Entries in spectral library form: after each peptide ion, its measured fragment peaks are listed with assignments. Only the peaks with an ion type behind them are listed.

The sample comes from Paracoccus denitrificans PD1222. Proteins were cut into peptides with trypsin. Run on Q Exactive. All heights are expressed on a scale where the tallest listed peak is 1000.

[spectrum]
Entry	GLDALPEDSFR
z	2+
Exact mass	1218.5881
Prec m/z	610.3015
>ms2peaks
750.34 <1000> y6
286.14 <355> b3
357.18 <318> b4
143.12 <272> a2
171.11 <215> b2
86.10 <193> imm(L/I)
409.22 <141> y3
329.18 <104> a4
863.43 <99> y7
442.27 <83> a5
375.67 <77> y6 2+
524.25 <73> y4
1049.49 <73> y9
934.46 <62> y8
175.12 <60> y1
187.07 <53> internal DA
185.13 <47> internal AL
300.16 <47> internal LDA
157.13 <42> internal AL-CO
470.26 <36> b5
733.32 <33> y6-NH3
653.29 <26> y5
342.13 <25> internal PED
120.08 <23> imm(F)
732.33 <18> y6-H2O
159.08 <17> internal DA-CO
339.17 <17> b4-H2O
229.12 <16> internal LD
227.10 <15> internal PE
322.19 <13> y2
199.11 <11> internal PE-CO
158.09 <11> y1-NH3
429.16 <10> internal PEDS
ID confidence: confident